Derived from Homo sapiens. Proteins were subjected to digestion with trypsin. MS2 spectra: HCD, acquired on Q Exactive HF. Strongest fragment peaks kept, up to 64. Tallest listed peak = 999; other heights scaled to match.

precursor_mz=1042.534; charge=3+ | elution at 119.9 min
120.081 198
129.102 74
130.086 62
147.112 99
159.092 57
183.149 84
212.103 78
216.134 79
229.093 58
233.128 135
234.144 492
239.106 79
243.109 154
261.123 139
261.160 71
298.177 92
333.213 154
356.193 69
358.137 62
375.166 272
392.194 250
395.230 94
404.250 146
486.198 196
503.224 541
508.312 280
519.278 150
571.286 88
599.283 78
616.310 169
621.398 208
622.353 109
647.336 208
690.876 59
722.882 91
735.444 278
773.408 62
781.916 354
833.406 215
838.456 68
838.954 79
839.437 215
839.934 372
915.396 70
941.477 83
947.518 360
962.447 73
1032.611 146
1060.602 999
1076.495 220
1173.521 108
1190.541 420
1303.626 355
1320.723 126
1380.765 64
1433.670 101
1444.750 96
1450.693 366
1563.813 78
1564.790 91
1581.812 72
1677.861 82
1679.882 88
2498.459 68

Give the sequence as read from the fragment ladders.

A neutral mass of 3124.580 Da follows from the precursor at m/z 1042.534 with charge 3+.

y series | from C-terminus | start H2O + H+ (19.018):
y1 147.112: +128.094 = K
y2 234.144: +87.032 = S
y3 333.213: +99.069 = V
y4 404.250: +71.037 = A
y5 519.278: +115.028 = D
y6 647.336: +128.058 = Q
y7 833.406: +186.070 = W
y8 962.447: +129.041 = E
y9 1076.495: +114.048 = N
y10 1190.541: +114.046 = N
y11 1303.626: +113.085 = L/I
y12 1450.693: +147.067 = F
The whole peptide (MH+) lies 1674.89 above the last y ion, matching a gap, left open

b series read N-terminus first; origin at a proton (1.007):
b ion 298.177: +297.170 = a gap, left open
b ion 395.230: +97.053 = P
b ion 508.312: +113.082 = L/I
b ion 621.398: +113.086 = L/I
b ion 735.444: +114.046 = N
b ion 947.518: +212.074 = possibly D + P (order not shown)
b ion 1060.602: +113.084 = L/I
b ion 1320.723: +260.121 = possibly L/I + M(+15.99), or P + Y (order not shown)

The complement of y 1450.693 lies 355.18 from b 1320.723: a gap, left open

These singly charged ions give only part of the sequence: [297.170]PLLN[212.074]L[260.121][355.18]FLNNEWQDAVSK. L stands for leucine or isoleucine, which have the same mass.

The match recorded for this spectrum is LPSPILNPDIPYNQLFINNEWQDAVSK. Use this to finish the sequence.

The gap of 297.170 is LPS, calculated 297.169.
The gap of 212.074 is PD, calculated 212.080.
The gap of 260.121 is PY, calculated 260.116.
The gap of 355.18 is NQL, calculated 355.186.
Peptide mass: 3124.587 Da (calculated).

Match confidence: 0.99
Peaks accounted for: y1 147.112; y2 234.144; y3 333.213; y4 404.250; y5 519.278; y6 647.336; y7 833.406; y8 962.447; y9 1076.495; y10 1190.541; y11 1303.626; y12 1450.693; b3 298.177; b4 395.230; b5 508.312; b6 621.398; b7 735.444; b9 947.518; b10 1060.602; b12 1320.723; y1-H2O 129.102; y1-NH3 130.086; y2-H2O 216.134; y10-NH3 1173.521; y12-NH3 1433.670; a2 183.149; a10 1032.611; internal-NP 212.103; internal-NN 229.093; internal-PY-CO 233.128; internal-NQ 243.109; internal-PY 261.123; internal-LF 261.160; internal-NQL 356.193; internal-NNE 358.137; internal-PYN 375.166; internal-PYNQ 503.224; internal-PYNQL 616.310; internal-PSPILN 622.353; imm(F) 120.081; imm(W) 159.092